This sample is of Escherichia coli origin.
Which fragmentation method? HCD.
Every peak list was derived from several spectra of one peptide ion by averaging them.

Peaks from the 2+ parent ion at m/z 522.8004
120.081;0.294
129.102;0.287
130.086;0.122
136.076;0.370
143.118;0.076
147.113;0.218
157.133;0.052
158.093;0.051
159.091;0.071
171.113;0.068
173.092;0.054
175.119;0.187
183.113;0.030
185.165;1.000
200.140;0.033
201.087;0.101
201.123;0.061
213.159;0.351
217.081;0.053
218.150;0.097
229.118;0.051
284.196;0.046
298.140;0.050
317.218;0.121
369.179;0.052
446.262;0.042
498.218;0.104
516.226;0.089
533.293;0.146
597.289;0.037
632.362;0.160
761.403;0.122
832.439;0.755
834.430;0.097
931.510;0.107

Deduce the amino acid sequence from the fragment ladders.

The 2+ precursor ion, m/z 522.8004, has neutral mass 1043.586 Da.

The y series goes from the C-terminus, and its starting value is water plus a proton (19.018):
y1 147.113: +128.095 = K
y2 218.150: +71.037 = A
y3 317.218: +99.068 = V
y4 446.262: +129.044 = E
y5 533.293: +87.031 = S
y6 632.362: +99.069 = V
y7 761.403: +129.041 = E
y8 832.439: +71.036 = A
y9 931.510: +99.071 = V
From the last y ion up to MH+: 113.08 = L/I

b ladder, read from the N-terminal end, beginning with a proton (1.007):
b2 213.159: +212.152 = a gap, perhaps L/I + V
b3 284.196: +71.037 = A

The match is IVAEVSEVAK (calculated mass 1043.586 Da). The ladders do not distinguish L from I.

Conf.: 0.99
Identified fragments:
129.102 y1-H2O
130.086 y1-NH3
143.118 VA-CO internal
147.113 y1
171.113 VA internal
173.092 AE-CO internal
185.165 a2
200.140 y2-H2O
201.087 AE internal
201.123 y2-NH3
213.159 b2
217.081 SE internal
218.150 y2
229.118 EV internal
284.196 b3
317.218 y3
446.262 y4
533.293 y5
632.362 y6
761.403 y7
832.439 y8
931.510 y9